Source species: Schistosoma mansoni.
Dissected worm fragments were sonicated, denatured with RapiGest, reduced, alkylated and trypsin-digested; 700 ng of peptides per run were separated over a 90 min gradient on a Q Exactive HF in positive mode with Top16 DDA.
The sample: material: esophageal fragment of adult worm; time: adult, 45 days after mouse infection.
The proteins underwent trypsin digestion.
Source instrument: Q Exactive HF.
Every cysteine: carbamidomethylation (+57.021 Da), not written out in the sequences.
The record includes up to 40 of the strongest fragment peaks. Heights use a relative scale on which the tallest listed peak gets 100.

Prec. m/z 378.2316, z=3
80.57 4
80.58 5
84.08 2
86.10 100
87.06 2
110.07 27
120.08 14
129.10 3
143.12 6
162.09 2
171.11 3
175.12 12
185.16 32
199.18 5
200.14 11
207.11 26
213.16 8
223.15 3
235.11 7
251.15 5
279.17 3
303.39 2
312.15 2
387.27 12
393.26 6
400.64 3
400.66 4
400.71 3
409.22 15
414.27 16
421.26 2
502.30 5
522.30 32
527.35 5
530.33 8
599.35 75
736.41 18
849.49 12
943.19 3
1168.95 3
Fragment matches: y1 +R 175.12 | y3 +VI 387.27 | y4 +D 502.30 | y5 +P 599.35 | y6 +H 736.41 | y7 +L 849.49 | b2 +LG 171.11 | a2 143.12 | int(VI-CO) 185.16 | int(VI) 213.16 | int(LH-CO) 223.15 | int(LH) 251.15 | int(PDV) 312.15 | int(GILH) 421.26 | L/I immonium 86.10 | H immonium 110.07
First choice: LGILHPDVIR
P(correct): 99%
Chemical formula: C52H89N15O13
Intensity explained: 64%
Bonds covered: 7 of 9
Protein match: Phenylalanine--tRNA ligase beta subunit (A0A3Q0KJB0)
Location: 584-593
Protein's organism: Schistosoma mansoni
Measured neutral mass: 1131.673 Da
Order not shown by the fragments: L1-G2, V8-I9